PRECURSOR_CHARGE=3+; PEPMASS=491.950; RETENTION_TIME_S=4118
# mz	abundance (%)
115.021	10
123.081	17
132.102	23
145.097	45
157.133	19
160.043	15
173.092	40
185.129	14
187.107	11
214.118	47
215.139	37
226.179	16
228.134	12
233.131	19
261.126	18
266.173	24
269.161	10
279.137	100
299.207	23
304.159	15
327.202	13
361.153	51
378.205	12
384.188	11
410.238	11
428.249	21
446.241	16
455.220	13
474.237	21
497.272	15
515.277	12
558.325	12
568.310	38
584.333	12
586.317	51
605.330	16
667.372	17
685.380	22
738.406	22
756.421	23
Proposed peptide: TALTGAAVAILGGVM[Oxidation]L [firm]
Modifications: oxidation on M15 | Elemental formula: C65H116N16O20S | Monoisotopic mass: 1472.8273 Da | Backbone bonds with an ion: 9 of 15 | From protein: Putative glycolate oxidase, subunit GlcD (HMP0721_1530, E6MHP5) | Protein's organism: Pseudoramibacter alactolyticus | Precursor neutral mass: 1472.828 Da | Peptide ends: one end was not made by the enzyme | Stretches of unproven order: T1-A2, L3-A6, L11-G13
Identified fragments:
ion	m/z
y_1	132.102
a_2	145.097
int(AL-CO)	157.133
b_2	173.092
int(AL)	185.129
int(GGV)	214.118
y_2-CH4SO	215.139
int(LGG)	228.134
y_2-H2O	261.126
y_2	279.137
int(LGGV)	327.202
int(GGVM[Oxidation])	361.153
y_3	378.205
y_5-CH4SO	428.249
b_6-H2O	497.272
b_6	515.277
a_7	558.325
b_7-H2O	568.310
b_7	586.317
y_6	605.330
b_8-H2O	667.372
b_8	685.380
b_9-H2O	738.406
b_9	756.421

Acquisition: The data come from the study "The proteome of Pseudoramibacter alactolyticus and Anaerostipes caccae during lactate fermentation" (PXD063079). Species listed for the study: Anaerostipes caccae and Pseudoramibacter alactolyticus. Sample details: material: cells; time: mid-exponential phase. The protease used was trypsin. Run on Q Exactive, fragmented with HCD.